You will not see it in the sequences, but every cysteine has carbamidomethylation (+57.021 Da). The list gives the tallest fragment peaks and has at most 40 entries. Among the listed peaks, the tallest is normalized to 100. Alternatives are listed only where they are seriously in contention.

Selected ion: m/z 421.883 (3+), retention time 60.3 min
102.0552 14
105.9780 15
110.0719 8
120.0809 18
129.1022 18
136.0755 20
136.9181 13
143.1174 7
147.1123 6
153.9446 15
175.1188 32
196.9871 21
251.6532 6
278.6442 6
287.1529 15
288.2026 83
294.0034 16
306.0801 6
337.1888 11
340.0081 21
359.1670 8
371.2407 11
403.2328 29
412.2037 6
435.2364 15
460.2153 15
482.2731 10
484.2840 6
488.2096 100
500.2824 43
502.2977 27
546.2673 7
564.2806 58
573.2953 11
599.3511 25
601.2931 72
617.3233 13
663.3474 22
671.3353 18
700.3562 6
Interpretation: SRDEIVEM[Oxidation]IR (0.99)
Explained intensity: 61%
From protein: Unconventional myosin-XVIIIa (MYO18A, Q92614)
Location: 288-297
Taxon: Homo sapiens
Assigned peaks: 102.0552 = E immonium | 175.1188 = y1 | 288.2026 = y2 | 359.1670 = b3 | 371.2407 = y3-CH4SO | 435.2364 = y3 | 460.2153 = a4 | 488.2096 = b4 | 500.2824 = y4-CH4SO | 546.2673 = y4-H2O | 564.2806 = y4 | 573.2953 = a5 | 599.3511 = y5-CH4SO | 601.2931 = b5 | 663.3474 = y5 | 700.3562 = b6

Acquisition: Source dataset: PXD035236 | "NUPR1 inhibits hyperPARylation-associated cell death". The sample analysed here came from Homo sapiens. Proteins were cut into peptides with trypsin. Precursors were fragmented using HCD; instrument: Q Exactive Plus.